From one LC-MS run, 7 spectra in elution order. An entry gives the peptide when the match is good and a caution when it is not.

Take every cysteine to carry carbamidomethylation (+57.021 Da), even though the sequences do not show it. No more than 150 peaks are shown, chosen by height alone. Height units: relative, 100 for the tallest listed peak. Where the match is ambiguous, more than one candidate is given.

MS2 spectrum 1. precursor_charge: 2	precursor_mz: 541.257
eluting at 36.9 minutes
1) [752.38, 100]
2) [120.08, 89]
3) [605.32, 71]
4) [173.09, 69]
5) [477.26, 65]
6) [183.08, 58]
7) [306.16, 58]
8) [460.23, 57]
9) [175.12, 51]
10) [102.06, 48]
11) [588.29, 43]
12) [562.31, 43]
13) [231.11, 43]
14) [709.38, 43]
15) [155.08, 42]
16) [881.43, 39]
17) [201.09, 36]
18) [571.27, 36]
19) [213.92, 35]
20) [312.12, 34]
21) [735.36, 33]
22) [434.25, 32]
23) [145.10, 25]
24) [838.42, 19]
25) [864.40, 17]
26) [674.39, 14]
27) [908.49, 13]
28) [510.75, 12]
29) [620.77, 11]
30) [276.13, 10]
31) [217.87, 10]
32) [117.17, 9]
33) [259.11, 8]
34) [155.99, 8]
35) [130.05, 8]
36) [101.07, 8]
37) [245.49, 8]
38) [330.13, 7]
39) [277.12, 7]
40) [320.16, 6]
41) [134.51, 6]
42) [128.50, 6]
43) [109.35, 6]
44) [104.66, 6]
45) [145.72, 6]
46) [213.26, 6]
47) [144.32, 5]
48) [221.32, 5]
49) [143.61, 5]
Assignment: no reliable match

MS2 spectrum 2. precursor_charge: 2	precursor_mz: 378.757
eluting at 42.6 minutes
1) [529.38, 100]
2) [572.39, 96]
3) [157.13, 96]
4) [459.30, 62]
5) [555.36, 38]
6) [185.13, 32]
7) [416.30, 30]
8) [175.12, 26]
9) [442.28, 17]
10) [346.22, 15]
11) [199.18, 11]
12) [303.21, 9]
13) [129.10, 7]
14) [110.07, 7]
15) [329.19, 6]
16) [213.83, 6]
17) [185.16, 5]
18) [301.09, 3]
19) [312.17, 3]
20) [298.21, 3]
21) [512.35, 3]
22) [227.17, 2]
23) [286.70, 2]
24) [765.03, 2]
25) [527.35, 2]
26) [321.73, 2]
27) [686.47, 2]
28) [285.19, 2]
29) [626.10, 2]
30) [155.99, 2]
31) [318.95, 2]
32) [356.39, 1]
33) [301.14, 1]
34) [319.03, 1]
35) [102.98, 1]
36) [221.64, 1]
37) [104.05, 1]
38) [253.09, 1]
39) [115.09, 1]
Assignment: ALIVGKR - less likely, 35%
Fragment assignments: 572.39 = y5 | 157.13 = a2 | 459.30 = y4 | 555.36 = y5-NH3 | 185.13 = b2 | 175.12 = y1 | 442.28 = y4-NH3 | 199.18 = int. LI-CO | 303.21 = y2 | 298.21 = b3 | 227.17 = int. LI | 286.70 = y5++ | 285.19 = int. VGK | 221.64 = y4-NH3++

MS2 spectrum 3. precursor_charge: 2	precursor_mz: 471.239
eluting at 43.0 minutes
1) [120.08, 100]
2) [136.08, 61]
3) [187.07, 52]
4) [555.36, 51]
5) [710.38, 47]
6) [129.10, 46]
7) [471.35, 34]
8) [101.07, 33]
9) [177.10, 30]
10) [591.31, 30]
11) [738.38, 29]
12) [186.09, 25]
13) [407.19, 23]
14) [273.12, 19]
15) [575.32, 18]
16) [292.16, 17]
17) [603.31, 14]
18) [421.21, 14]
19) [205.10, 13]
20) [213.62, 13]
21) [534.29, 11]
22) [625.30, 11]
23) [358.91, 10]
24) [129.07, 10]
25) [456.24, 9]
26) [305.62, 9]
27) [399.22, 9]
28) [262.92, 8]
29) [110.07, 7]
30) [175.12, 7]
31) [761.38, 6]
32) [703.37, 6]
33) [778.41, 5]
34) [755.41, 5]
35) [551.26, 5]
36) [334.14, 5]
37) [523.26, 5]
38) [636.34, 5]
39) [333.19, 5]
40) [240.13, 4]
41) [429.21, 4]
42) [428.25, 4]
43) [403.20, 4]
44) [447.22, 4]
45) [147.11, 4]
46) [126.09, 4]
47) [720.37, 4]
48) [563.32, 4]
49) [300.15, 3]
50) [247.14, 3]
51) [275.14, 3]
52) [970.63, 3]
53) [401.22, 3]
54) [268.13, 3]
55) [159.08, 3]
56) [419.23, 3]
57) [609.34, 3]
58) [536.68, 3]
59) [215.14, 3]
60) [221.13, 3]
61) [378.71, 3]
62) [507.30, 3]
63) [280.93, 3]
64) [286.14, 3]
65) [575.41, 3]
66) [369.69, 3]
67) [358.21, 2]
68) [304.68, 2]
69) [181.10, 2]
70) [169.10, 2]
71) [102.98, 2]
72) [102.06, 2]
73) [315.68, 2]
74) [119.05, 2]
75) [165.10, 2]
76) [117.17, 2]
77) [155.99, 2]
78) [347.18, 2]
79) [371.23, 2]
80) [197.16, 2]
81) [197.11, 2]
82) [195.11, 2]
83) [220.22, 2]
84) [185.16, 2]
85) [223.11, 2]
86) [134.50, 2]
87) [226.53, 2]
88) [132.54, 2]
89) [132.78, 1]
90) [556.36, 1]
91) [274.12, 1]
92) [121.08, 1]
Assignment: YKELGFQG - highly likely, 85%
Fragment assignments: 120.08 = immonium F | 136.08 = immonium Y | 187.07 = y2-NH3 | 710.38 = a6 | 101.07 = immonium Q | 591.31 = b5 | 738.38 = b6 | 186.09 = y2-H2O | 292.16 = b2 | 421.21 = b3 | 534.29 = b4 | 761.38 = y7-NH3 | 778.41 = y7 | 334.14 = y3-NH3 | 428.25 = int. KELG | 403.20 = b3-H2O | 447.22 = int. ELGF | 720.37 = b6-H2O | 563.32 = a5 | 300.15 = int. ELG | 275.14 = b2-NH3 | 369.69 = b6++ | 102.06 = immonium E | 371.23 = int. KEL | 121.08 = immonium F isotope

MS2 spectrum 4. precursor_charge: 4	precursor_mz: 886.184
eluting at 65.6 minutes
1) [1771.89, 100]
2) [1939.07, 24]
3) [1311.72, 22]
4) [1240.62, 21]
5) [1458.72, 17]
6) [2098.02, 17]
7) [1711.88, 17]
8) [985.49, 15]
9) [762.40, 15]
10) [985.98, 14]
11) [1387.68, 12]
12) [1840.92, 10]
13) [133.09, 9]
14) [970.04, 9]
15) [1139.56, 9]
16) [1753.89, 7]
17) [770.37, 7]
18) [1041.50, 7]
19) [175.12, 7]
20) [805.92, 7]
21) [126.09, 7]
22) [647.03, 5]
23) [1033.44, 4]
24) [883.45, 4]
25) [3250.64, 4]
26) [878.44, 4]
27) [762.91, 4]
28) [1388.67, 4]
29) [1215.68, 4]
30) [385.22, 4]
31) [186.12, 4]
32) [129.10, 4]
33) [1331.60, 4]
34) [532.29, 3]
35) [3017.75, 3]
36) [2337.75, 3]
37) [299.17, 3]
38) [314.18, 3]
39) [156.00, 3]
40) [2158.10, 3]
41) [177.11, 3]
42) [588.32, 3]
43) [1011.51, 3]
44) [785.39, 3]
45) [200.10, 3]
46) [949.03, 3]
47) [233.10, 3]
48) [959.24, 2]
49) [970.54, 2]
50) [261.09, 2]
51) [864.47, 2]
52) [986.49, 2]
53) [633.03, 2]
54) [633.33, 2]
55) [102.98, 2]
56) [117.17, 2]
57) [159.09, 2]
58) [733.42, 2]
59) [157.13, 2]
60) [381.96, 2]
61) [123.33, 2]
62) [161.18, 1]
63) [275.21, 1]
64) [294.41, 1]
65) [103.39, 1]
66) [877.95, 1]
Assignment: MESWDREVK[Acetyl]QLQEETSPDGIMTEALPPARR - highly likely, 90%
Fragment assignments: 1311.72 = y12 | 2098.02 = y19 | 1711.88 = y16 | 985.49 = y18++ | 762.40 = y14++ | 1840.92 = y17 | 175.12 = y1 | 805.92 = y15++ | 126.09 = immonium K(ac)-NH3 | 1033.44 = b8 | 385.22 = int. REV | 1331.60 = b10 | 233.10 = a2 | 261.09 = b2 | 159.09 = immonium W

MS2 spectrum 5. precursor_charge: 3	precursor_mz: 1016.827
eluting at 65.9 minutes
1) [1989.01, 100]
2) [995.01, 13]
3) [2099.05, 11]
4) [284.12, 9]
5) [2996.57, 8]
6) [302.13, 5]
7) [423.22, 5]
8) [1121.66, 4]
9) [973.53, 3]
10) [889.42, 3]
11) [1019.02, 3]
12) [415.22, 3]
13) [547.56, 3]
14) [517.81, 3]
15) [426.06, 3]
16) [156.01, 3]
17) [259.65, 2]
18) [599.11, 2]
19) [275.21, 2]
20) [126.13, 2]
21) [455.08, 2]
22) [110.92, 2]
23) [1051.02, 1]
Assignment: DSVLCK[Acetyl]WEPPLDDGGSEIINYTLEKK - about even, 60%
Fragment assignments: 1989.01 = y18 | 995.01 = y18++ | 284.12 = b3-H2O | 302.13 = b3 | 423.22 = int. PPLD | 1121.66 = y9 | 415.22 = b4 | 275.21 = y2 | 1051.02 = y19-NH3++

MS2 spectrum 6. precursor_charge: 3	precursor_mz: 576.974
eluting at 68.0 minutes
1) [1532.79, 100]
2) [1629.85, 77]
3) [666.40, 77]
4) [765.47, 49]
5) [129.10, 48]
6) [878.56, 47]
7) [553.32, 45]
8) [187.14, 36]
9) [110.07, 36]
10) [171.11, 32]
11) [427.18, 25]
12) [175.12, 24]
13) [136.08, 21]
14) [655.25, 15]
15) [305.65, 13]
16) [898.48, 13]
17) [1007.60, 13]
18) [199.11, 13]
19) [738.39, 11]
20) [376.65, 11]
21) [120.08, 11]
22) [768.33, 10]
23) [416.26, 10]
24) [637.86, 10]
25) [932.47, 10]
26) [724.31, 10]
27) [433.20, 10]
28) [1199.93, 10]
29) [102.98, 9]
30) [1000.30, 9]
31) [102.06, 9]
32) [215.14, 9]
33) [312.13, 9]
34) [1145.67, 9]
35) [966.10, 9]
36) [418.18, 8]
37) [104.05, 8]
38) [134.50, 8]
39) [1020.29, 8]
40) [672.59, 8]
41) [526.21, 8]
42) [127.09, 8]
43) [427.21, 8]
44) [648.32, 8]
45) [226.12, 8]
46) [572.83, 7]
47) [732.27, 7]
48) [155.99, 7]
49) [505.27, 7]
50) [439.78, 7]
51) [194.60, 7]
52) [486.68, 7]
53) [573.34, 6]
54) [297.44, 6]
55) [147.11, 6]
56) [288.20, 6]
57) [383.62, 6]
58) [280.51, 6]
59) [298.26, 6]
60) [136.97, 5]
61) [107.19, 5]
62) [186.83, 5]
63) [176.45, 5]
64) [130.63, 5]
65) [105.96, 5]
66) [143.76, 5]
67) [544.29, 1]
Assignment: TPGVM[Oxidation]DSFLVLHQLR - almost certain, 99%
Fragment assignments: 666.40 = y5 | 765.47 = y6 | 878.56 = y7 | 553.32 = y4 | 110.07 = immonium H | 171.11 = a2 | 175.12 = y1 | 199.11 = b2 | 120.08 = immonium F | 416.26 = y3 | 104.05 = immonium M | 648.32 = b12-H2O++ | 439.78 = y7++ | 288.20 = y2

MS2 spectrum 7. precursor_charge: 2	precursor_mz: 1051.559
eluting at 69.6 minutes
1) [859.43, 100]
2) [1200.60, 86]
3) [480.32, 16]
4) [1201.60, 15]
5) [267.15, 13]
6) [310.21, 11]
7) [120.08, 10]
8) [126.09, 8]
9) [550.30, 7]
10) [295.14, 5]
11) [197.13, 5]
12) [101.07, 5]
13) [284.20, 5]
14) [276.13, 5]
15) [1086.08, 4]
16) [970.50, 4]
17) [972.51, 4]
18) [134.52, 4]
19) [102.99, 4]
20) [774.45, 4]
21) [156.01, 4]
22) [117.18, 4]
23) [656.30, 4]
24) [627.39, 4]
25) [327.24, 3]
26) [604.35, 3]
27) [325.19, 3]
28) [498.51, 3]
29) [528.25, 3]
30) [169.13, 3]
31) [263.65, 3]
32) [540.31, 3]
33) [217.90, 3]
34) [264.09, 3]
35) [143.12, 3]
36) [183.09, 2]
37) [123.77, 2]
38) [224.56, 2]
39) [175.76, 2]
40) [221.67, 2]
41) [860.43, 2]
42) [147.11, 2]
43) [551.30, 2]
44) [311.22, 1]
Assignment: FFQPVLK[Acetyl]PMLPPDAFQGK - more likely than not, 80%
Fragment assignments: 859.43 = y8 | 1200.60 = y11 | 480.32 = int. PVLK[Acetyl] | 1201.60 = y11 isotope | 267.15 = a2 | 310.21 = int. PVL | 120.08 = immonium F | 126.09 = immonium K(ac)-NH3 | 550.30 = y5 | 295.14 = b2 | 197.13 = int. PV | 101.07 = immonium Q | 284.20 = int. LK[Acetyl] | 276.13 = int. FQ | 972.51 = y9 | 656.30 = int. PPDAFQ | 325.19 = int. QPV | 169.13 = int. PV-CO | 143.12 = immonium K(ac) | 860.43 = y8 isotope | 147.11 = y1 | 551.30 = y5 isotope | 311.22 = int. PVL isotope

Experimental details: Sample: Mus musculus. Muscle protein reduced (DTT), alkylated (IAA), trypsin-digested; acetyl-lysine peptides enriched with PTMScan immunoaffinity beads, C18 cleanup; one-hour gradient on Q Exactive HF, technical duplicates. The sample: genotype: PABPN1 knockdown (shRNA); extract: acetyl-lysine peptide enrichment. Protease used: trypsin.